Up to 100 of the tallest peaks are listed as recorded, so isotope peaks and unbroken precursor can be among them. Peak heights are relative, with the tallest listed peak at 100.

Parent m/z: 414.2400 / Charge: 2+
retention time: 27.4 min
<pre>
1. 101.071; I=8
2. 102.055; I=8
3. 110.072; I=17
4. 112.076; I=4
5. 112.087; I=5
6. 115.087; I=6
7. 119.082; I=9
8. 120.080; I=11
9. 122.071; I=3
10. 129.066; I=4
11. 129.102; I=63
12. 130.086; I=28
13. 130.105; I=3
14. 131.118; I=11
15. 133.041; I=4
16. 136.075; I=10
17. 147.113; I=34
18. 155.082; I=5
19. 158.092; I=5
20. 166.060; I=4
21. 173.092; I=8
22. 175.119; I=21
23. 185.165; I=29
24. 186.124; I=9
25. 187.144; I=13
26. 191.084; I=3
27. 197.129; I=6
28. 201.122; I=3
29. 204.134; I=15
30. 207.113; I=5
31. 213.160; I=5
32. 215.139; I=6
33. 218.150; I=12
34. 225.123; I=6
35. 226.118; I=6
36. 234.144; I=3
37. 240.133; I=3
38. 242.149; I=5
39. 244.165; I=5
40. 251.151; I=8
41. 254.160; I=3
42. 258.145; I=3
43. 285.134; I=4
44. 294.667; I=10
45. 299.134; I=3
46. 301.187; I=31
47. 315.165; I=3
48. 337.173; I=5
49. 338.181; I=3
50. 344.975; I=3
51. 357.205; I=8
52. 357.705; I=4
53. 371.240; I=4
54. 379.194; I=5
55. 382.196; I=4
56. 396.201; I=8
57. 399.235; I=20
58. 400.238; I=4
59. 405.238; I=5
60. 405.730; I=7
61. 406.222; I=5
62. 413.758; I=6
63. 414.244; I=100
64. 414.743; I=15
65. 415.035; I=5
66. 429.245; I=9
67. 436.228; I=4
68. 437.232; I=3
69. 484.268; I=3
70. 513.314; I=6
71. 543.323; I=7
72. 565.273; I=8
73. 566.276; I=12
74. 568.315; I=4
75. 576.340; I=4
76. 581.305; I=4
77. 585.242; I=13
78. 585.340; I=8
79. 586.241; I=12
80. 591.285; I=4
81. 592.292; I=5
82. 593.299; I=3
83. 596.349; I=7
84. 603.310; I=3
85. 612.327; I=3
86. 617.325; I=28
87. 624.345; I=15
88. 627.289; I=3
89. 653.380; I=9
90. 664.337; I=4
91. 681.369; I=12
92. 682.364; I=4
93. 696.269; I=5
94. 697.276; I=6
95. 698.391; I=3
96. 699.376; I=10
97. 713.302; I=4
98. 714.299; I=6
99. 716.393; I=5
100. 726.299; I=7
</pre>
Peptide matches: {"[+27.9949]-TLRPQGK": "80%", "T[+27.9949]LRPQGK": "5%"}
Same sequence; the site is what is uncertain.
Protein: Lipase maturation factor 2 (Lmf2, Q8C3X8)
Organism: Mus musculus
Peak labels, taking the likeliest candidate: immonium Q = 101.071; a1 = 102.055; immonium R-NH3 = 112.087; y1-H2O = 129.102; y1-NH3 = 130.086; y1-H2O+i = 130.105; y1 = 147.113; y2-H2O = 186.124; y2 = 204.134; a2 = 215.139; b2-H2O = 225.123; b4-NH3²⁺ = 240.133; y3-NH3 = 315.165; a3 = 371.240; b3 = 399.235; b3+i = 400.238; prec-H2O²⁺ = 405.238; prec-NH3²⁺ = 405.730; y4 = 429.245; y5-NH3 = 568.315; y5 = 585.340; a5 = 596.349; b5 = 624.345; b6-NH3 = 664.337; b6 = 681.369

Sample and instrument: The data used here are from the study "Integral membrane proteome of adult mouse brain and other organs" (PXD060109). This sample is of Mus musculus origin. Label-free quantitative proteomics of integral membrane fractions from brain and other organs of adult wild-type mice, used to compare the abundance of calcium transport systems (PMCA, NCX, SERCA) across tissues. There is one run per tissue. Experimental condition: genotype: wild type; material: spleen; extract: integral membrane fraction (carbonate-extracted); time: adult. Digestion enzyme: trypsin.